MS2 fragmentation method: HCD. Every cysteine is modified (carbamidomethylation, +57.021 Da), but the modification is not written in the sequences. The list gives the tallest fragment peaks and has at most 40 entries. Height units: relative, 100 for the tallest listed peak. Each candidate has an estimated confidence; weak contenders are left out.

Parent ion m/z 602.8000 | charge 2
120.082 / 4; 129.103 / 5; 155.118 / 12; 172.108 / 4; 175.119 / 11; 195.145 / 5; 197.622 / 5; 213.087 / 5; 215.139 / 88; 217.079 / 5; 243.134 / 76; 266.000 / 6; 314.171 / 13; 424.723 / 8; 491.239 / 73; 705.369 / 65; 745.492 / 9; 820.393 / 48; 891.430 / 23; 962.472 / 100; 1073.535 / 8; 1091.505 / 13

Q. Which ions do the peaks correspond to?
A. 175.119 -> y1 +R, 491.239 -> y4 +GQM, 705.369 -> y6 +TI, 820.393 -> y7 +D, 891.430 -> y8 +A, 962.472 -> y9 +A, 1091.505 -> y10 +E, 243.134 -> b2 +IE, 314.171 -> b3 +A, 215.139 -> a2

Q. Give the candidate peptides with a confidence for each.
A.
- IEAADTIGQMR | probable

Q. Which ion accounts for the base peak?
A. The ion observed at m/z 962.472 is y9. It represents the last 9 residues (AADTIGQMR), charge 1+.